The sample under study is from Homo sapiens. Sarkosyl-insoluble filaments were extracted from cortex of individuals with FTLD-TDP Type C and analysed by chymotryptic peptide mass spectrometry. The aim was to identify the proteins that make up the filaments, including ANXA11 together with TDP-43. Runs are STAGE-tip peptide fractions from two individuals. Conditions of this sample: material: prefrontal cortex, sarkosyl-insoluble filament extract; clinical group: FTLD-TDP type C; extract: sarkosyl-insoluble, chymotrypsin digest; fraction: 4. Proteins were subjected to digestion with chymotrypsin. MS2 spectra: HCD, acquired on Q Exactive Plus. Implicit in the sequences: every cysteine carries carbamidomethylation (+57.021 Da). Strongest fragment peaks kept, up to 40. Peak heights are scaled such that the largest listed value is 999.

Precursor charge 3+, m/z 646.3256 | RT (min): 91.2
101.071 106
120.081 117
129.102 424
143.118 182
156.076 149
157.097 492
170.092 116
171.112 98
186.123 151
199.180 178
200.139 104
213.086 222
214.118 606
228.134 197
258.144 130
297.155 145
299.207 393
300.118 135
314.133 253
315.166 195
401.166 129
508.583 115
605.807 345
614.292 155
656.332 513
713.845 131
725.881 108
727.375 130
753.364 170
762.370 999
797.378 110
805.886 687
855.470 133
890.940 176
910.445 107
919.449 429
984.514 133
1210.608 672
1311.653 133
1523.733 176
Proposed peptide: VGGLSPDTPEEKIREYF (confidence 99%)
Matched intensity: 74% | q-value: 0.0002 | Measured neutral mass: 1935.955 Da | Stretches of unproven order: T8-E10, K12-I13, R14-F17
Interpreted peaks:
- y4, 614.292
- y6, 855.470
- y7, 984.514
- y10, 1311.653
- y10(2+), 656.332
- y11(2+), 713.845
- y12, 1523.733
- y12(2+), 762.370
- y13(2+), 805.886
- y15(2+), 890.940
- y16(2+), 919.449
- b2, 157.097
- b3, 214.118
- y12-H2O(2+), 753.364
- y13-NH3(2+), 797.378
- y16-H2O(2+), 910.445
- a2, 129.102
- a3, 186.123
- internal GL-CO, 143.118
- internal GL, 171.112
- internal PD, 213.086
- internal GGL, 228.134
- internal EK, 258.144
- internal SPD, 300.118
- internal PDT, 314.133
- internal GGLS, 315.166
- internal SPDT, 401.166
- Imm-F, 120.081